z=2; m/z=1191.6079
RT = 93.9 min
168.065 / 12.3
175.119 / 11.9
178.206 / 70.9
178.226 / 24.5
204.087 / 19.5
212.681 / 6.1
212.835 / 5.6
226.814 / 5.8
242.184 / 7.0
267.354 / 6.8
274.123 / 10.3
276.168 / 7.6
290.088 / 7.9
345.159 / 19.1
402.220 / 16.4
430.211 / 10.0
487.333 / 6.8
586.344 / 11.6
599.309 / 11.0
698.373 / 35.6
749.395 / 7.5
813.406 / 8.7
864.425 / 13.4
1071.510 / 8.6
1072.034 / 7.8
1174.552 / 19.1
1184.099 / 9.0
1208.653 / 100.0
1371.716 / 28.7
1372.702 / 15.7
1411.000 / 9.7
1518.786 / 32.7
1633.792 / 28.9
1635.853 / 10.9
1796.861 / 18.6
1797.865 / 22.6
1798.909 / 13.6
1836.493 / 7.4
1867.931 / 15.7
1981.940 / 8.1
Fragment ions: 175.119 -> y1 +R, 276.168 -> y2 +T, 599.309 -> y4 +HW, 698.373 -> y5 +V, 813.406 -> y6 +D, 1208.653 -> y10, 1371.716 -> y11 +Y, 1518.786 -> y12 +F, 1633.792 -> y13 +D, 1796.861 -> y14 +Y, 1867.931 -> y15 +A, 242.184 -> b2 +LK, 402.220 -> b3 +C[Carbamidomethyl], 586.344 -> b5 +LA, 749.395 -> b6 +Y, 864.425 -> b7 +D, 1174.552 -> b9 +FY, 274.123 -> int C[Carbamidomethyl]L, 345.159 -> int C[Carbamidomethyl]LA, 1797.865 -> y14 isotope
Peptide: LKC[Carbamidomethyl]LAYDFYPGKIDVHWTR (prob. 0.99)
PTMs: carbamidomethylation on C3 | Monoisotopic mass: 2381.1991 Da

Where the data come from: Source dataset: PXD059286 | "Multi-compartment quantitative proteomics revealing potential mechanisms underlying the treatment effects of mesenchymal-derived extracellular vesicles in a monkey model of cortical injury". The sample was prepared from Macaca mulatta. High Select depletion of abundant plasma proteins, detergent-cocktail extraction, precipitation and on-pellet trypsin digestion (SEPOD); nano-LC on 65 cm CSH C18 column, 180 min gradient, Orbitrap Fusion Lumos DDA, 240k MS1, HCD MS2 in Orbitrap. Sample details: material: depleted plasma; health: cortical injury of primary motor cortex; time: 14 days after injury (before second infusion). The digesting enzyme was trypsin. Mass spectrometer: Orbitrap Fusion Lumos. Fragmentation method: HCD.